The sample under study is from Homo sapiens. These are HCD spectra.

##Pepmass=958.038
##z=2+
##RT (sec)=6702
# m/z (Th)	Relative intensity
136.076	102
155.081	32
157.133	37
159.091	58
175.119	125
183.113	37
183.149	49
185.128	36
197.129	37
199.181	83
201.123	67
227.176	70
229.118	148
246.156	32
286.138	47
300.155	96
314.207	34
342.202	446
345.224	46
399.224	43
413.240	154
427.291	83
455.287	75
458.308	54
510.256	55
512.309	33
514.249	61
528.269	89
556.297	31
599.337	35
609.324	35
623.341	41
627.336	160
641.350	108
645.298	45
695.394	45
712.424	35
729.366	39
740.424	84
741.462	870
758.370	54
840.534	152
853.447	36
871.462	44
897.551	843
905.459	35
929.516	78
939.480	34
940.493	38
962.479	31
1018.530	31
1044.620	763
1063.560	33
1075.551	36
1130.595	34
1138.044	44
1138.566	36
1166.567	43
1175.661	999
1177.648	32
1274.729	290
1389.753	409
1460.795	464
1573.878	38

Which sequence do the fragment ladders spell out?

The precursor at m/z 958.038 with charge 2+ has a neutral mass of 1914.061 Da.

y ladder, starting at 19.018 for water plus a proton, read from the C-terminus:
y1 175.119: +156.101 = R
y2 246.156: +71.037 = A
y3 345.224: +99.068 = V
y4 458.308: +113.084 = L/I
y? 741.462: +283.154 = an unread stretch
y? 840.534: +99.072 = V
y? 897.551: +57.017 = G
y? 1044.620: +147.069 = F
y? 1175.661: +131.041 = M
y? 1274.729: +99.068 = V
y? 1389.753: +115.024 = D
y? 1460.795: +71.042 = A
y? 1573.878: +113.083 = L/I
MH+ exceeds the last y ion by 341.19, corresponding to an unread stretch

Series: b; read from: N-terminus; start: a proton (1.007):
b2 229.118: +228.111 = maybe D + L/I, or E + V, or M + P; order not shown
b3 342.202: +113.084 = L/I
b4 455.287: +113.085 = L/I
b? 641.350: +186.063 = maybe W, or A + D, or E + G; order not shown
b? 740.424: +99.074 = V
b? 871.462: +131.038 = M
b? 1018.530: +147.068 = F
b? 1075.551: +57.021 = G

Putting the steps together: [228.111 Da]LLADVMFGV[283.154 Da]LVAR. This is not a full sequence. Read L as L or I.

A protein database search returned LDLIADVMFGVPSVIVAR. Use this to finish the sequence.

The gap of 228.111 is LD, calculated 228.111.
The gap of 283.154 is PSV, calculated 283.153.
The peptide's calculated mass is 1914.065 Da.

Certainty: near certain
Annotation: 157.133 (internal IA-CO); 175.119 (y1); 185.128 (internal IA); 197.129 (internal VP); 199.181 (internal LI-CO); 201.123 (a2); 227.176 (internal LI); 229.118 (b2); 246.156 (y2); 286.138 (internal ADV); 300.155 (internal IAD); 314.207 (a3); 342.202 (b3); 345.224 (y3); 399.224 (internal IADV); 413.240 (internal DLIA); 427.291 (a4); 455.287 (b4); 458.308 (y4); 623.341 (b6-H2O); 641.350 (b6); 712.424 (a7); 740.424 (b7); 741.462 (y7); 840.534 (y8); 853.447 (b8-H2O); 871.462 (b8); 897.551 (y9); 1018.530 (b9); 1044.620 (y10); 1075.551 (b10); 1175.661 (y11); 1274.729 (y12); 1389.753 (y13); 1460.795 (y14); 1573.878 (y15)